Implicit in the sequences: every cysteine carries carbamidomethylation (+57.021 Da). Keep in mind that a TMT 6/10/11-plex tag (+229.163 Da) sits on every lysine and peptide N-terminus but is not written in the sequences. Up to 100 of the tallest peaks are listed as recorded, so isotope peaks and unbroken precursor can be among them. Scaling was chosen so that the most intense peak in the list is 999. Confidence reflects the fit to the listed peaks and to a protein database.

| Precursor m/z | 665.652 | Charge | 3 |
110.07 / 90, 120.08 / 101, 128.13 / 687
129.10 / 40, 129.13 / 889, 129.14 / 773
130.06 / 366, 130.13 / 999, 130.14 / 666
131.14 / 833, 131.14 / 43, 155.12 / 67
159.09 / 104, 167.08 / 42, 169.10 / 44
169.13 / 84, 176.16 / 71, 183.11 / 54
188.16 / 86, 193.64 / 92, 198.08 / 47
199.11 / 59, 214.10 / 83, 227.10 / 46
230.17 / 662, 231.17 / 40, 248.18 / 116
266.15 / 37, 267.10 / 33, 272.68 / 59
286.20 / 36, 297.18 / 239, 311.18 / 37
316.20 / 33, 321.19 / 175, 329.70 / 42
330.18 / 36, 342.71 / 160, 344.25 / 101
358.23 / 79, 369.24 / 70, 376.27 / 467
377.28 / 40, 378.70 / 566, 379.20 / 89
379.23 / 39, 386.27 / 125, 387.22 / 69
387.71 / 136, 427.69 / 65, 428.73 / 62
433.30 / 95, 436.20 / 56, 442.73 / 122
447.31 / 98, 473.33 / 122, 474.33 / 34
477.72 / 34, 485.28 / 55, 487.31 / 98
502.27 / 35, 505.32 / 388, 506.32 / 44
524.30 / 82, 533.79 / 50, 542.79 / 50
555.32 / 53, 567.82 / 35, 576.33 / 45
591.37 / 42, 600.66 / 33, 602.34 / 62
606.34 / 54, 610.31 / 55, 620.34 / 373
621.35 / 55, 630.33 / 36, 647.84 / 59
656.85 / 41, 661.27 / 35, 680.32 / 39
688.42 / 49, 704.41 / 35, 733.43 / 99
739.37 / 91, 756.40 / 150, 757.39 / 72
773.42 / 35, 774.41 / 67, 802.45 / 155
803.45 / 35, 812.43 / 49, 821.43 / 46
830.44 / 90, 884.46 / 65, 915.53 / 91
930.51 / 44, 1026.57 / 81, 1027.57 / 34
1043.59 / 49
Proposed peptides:
- RWS[Phospho]DQLS[Phospho]LDEK | near certain, 99%
Modified residues: phosphorylation on S3 and phosphorylation on S7
Elemental formula: C75[13C]8H135N19[15N]2O31P2
Explained intensity: 67%
Peaks accounted for:
ion	m/z
reporter ion	128.13
reporter ion	129.13
reporter ion	129.14
reporter ion	130.13
reporter ion	130.14
reporter ion	131.14
reporter ion	131.14
Imm-W	159.09
b1^2	193.64
tag ion	230.17
tag ion iso1	231.17
b3-H3PO4^2	321.19
y1	376.27
y1 iso1	377.28
b4-H3PO4^2	378.70
b4-H3PO4^2 iso1	379.20
b1	386.27
b4^2	427.69
b5-H3PO4^2	442.73
y2-H2O	487.31
y2	505.32
y2 iso1	506.32
b2-NH3	555.32
y3-H2O	602.34
y3	620.34
y3 iso1	621.35
y4	733.43
b4-H3PO4	756.40
y5-H3PO4	802.45
y5-H3PO4 iso1	803.45
b5-H3PO4	884.46
y6-H3PO4	915.53
y7-H3PO4	1043.59

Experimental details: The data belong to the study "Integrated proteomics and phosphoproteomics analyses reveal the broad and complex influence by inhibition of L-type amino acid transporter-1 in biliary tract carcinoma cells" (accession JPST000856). Sample species: Homo sapiens. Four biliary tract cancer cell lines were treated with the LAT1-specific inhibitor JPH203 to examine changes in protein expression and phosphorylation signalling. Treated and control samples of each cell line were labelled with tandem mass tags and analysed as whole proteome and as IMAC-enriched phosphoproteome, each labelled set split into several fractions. Recorded for this sample: strain: KKU-100; material: biliary tract cancer cells; extract: IMAC phosphopeptide enrichment. The digest was prepared with trypsin. Instrument used: Q Exactive.